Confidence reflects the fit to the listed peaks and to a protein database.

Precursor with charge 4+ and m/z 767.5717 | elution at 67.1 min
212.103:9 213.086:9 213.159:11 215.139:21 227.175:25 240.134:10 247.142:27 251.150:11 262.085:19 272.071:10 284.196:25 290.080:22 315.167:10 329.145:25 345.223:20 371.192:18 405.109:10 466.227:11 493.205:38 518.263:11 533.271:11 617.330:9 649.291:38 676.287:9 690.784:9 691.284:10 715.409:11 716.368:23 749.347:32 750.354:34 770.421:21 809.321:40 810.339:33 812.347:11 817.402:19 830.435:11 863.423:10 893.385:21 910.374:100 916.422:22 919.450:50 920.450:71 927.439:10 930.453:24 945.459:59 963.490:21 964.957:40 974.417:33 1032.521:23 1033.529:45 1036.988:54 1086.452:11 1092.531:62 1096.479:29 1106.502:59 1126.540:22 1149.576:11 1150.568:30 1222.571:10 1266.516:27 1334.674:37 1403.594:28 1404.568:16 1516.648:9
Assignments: y4 at 493.205, y6 +GV at 649.291, y7 +C(+57.02) at 809.321, y8 +T at 910.374, y10 +PV at 1106.502, y11 +C(+57.02) at 1266.516, y12 +H at 1403.594, y13 +L at 1516.648, y16(2+) +YMH at 974.417, y18(2+) +PF at 1096.479, y3-H2O at 315.167, b3-H2O at 212.103, internal-C(+57.02)ED at 405.109, internal-PFYMH at 676.287
Peptide: TAGQC(+57.02)EDNPFYMHLHC(+57.02)PVTC(+57.02)GVC(+57.02)EGK
Match probability: 0.90
Mods: carbamidomethylation on C5, carbamidomethylation on C16, carbamidomethylation on C20 and carbamidomethylation on C23
Calculated monoisotopic mass: 3066.2551 Da
Matched intensity: 28%
Cleavages seen: 10 of 25
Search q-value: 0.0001
Neutral mass: 3066.258 Da
Stretches of unproven order: T1-N8, P9-F10, Y11-H13, P17-V18, G21-V22, C23-K26

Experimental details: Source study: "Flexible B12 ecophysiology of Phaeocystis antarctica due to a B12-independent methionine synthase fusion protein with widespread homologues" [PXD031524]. Biological source: Phaeocystis antarctica. Protease for the digest: trypsin. Data were collected on Q Exactive.